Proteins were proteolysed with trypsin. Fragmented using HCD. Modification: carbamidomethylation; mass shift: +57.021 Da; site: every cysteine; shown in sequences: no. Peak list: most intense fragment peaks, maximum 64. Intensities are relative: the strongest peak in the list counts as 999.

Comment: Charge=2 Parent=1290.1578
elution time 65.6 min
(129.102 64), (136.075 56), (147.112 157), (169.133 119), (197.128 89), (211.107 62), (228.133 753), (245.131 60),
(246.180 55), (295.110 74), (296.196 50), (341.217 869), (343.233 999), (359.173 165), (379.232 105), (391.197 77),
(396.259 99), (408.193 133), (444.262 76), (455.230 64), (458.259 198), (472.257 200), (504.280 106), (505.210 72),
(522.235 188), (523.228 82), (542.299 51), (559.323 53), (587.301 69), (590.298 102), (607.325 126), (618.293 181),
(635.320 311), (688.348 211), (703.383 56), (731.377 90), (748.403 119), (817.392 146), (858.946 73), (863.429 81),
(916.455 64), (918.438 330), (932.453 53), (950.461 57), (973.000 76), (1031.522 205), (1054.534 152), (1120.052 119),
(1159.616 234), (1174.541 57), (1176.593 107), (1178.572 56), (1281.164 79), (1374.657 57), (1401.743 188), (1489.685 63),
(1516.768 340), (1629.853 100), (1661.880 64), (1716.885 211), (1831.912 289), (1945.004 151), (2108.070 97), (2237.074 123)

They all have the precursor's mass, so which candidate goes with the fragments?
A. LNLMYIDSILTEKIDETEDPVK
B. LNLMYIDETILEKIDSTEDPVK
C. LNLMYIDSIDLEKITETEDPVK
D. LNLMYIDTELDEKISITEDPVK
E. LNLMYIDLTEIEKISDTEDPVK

C
Compare the matched b and y ions: 27 for A, 23 for B, 33 for C, 23 for D and 23 for E.

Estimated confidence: confident, 99%
Fragment assignments: 129.102 -> y1-H2O; 136.075 -> Imm-Y; 147.112 -> y1; 169.133 -> internal-PV-CO; 197.128 -> internal-PV; 211.107 -> b2-NH3; 228.133 -> b2; 245.131 -> internal-LM; 246.180 -> y2; 295.110 -> internal-MY; 341.217 -> b3; 343.233 -> y3; 359.173 -> internal-NLM; 408.193 -> internal-LMY; 444.262 -> a4; 455.230 -> b4-NH3; 458.259 -> y4; 472.257 -> b4; 522.235 -> internal-NLMY; 587.301 -> y5; 607.325 -> a5; 618.293 -> b5-NH3; 635.320 -> b5; 688.348 -> y6; 731.377 -> b6-NH3; 748.403 -> b6; 817.392 -> y7; 858.946 -> y15++; 863.429 -> b7; 916.455 -> y16++; 918.438 -> y8; 932.453 -> b8-H2O; 950.461 -> b8; 973.000 -> y17++; 1031.522 -> y9; 1054.534 -> y18++; 1120.052 -> y19++; 1159.616 -> y10; 1176.593 -> y20++; 1178.572 -> b10; 1401.743 -> y12; 1516.768 -> y13; 1629.853 -> y14; 1661.880 -> b14; 1716.885 -> y15; 1831.912 -> y16; 1945.004 -> y17; 2108.070 -> y18; 2237.074 -> b19